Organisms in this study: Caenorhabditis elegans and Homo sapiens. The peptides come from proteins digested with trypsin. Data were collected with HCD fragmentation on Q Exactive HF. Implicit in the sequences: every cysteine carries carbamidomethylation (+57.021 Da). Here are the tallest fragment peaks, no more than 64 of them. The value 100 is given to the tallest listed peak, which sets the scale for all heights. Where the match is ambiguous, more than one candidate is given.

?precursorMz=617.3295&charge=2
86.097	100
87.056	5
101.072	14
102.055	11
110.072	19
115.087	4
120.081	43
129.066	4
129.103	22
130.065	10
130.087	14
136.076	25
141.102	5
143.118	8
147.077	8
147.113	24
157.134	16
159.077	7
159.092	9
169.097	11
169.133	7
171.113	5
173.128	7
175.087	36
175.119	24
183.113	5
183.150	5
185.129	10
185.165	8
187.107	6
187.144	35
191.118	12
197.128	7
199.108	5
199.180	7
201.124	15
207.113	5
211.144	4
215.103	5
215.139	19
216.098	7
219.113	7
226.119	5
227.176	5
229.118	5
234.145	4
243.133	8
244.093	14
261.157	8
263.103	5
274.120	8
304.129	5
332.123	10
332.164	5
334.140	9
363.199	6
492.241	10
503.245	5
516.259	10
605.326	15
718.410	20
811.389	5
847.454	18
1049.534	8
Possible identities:
- LAW[Oxidation]ELLETSR | probable, 85%
Formula: C55H88N14O18
Precursor error: +3.5 ppm
Share of listed intensity explained: 33%
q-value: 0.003
Protein match: Tetratricopeptide SHNi-TPR domain-containing protein (nasp-2, O17687)
Protein positions: 341-350
Order taken from the database: L1-A2, T8-S9
Explained peaks:
ion	m/z
y_1	175.12
y_3	363.20
y_4	492.24
y_5	605.33
y_6	718.41
y_7	847.45
y_8	1049.53
b_2	185.13
y_8-H2O(2+)	516.26
a_2	157.13
imm L/I	86.10
imm E	102.06
imm W	159.09